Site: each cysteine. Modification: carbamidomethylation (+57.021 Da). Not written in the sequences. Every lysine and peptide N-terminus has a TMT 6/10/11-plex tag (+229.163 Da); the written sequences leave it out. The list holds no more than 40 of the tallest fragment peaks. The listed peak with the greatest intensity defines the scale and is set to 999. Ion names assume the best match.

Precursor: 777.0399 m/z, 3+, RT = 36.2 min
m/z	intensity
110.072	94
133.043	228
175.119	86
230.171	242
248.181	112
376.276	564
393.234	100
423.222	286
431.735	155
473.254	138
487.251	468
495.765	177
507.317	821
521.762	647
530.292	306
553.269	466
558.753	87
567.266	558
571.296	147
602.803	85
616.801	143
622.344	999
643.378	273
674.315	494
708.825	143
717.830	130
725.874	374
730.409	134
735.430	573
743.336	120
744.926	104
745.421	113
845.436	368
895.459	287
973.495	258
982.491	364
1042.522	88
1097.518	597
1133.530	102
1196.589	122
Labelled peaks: y1 at 376.276; y2 at 507.317; y3 at 622.344; y4 at 735.430; y5 at 895.459; y6 at 982.491; y7 at 1097.518; y8 at 1196.589; b1 at 393.234; b2 at 530.292; b3 at 643.378; b4 at 730.409; b5 at 845.436; b5²⁺ at 423.222; b6 at 973.495; b6²⁺ at 487.251; b7 at 1133.530; b7²⁺ at 567.266; b8²⁺ at 616.801; b9²⁺ at 674.315; b10²⁺ at 717.830; b7-NH3²⁺ at 558.753; b10-H2O²⁺ at 708.825; immonium H at 110.072; immonium C(cam) at 133.043; whole tag at 230.171
Top hit: YHLSDQCVDSCLDMK (99%)
PTMs: only the fixed ones | Molecular formula: C92[13C]8H159N23[15N]2O32S3 | Theoretical neutral mass: 2328.0954 Da | Share of listed intensity explained: 76% | Bonds covered: 14 of 14 | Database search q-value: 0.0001 | Species: Rattus norvegicus | Order taken from the database: none

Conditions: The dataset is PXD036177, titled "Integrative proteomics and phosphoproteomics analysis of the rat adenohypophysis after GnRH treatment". Taxon: Rattus norvegicus. The sample: material: adenohypophysis; multiplexed conditions: negative control and GnRH (gonadorelin) treated. Protein cleavage by trypsin. The measurements used Q Exactive HF as the mass spectrometer and HCD for fragmentation.